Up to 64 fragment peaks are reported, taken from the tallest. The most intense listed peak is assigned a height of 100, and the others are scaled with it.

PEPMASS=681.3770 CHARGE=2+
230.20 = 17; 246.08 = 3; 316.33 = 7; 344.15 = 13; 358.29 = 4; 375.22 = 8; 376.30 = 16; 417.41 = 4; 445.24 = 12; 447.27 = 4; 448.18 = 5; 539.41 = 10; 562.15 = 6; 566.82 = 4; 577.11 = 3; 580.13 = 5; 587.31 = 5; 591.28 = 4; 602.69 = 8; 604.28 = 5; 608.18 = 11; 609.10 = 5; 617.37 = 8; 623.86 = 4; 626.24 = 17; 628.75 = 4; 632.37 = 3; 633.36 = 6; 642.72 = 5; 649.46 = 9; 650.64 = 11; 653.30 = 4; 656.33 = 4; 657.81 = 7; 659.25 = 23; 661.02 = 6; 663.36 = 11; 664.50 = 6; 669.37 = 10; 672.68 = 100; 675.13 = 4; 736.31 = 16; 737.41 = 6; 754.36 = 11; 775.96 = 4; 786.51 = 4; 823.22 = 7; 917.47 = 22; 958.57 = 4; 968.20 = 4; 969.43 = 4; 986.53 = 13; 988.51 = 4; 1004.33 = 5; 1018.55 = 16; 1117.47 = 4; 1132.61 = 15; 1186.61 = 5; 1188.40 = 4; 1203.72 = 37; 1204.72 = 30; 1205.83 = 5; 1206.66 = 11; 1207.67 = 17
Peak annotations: [(316.33, "a1"), (344.15, "b1"), (358.29, "y1-18"), (376.30, "y1"), (445.24, "b2"), (539.41, "y2"), (591.28, "b3-17"), (608.18, "b3"), (609.10, "b3+i"), (626.24, "y3"), (672.68, "parent-18(2+)"), (736.31, "b4"), (754.36, "y4"), (917.47, "y5"), (986.53, "b6"), (1018.55, "y6")]
Assignment: [TMT6plex]-NTYQSYK[TMT6plex]
Confidence: confident, 99%
Mods: a TMT 6/10/11-plex tag on the N-terminus and a TMT 6/10/11-plex tag on K7
Molecular formula: C56[13C]8H98N12[15N]2O18
Calculated monoisotopic mass: 1360.7393 Da
Error: +0.1 ppm
Matched intensity: 43%
Bond coverage: 6 of 6
Protein's organism: Paratrimastix pyriformis
Precursor neutral mass: 1360.739 Da
Specificity: one end was not made by the enzyme
Residues whose order the peaks leave open: none

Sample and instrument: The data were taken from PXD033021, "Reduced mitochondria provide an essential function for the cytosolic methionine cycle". Sample organism: Paratrimastix pyriformis. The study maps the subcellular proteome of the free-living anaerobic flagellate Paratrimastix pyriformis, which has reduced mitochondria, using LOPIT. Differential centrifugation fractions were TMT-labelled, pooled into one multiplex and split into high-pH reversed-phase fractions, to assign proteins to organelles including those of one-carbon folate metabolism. For digestion, trypsin was used. MS/MS on Orbitrap Fusion, fragmentation by CID. MS2 resolution: low (0.5 m/z tolerance).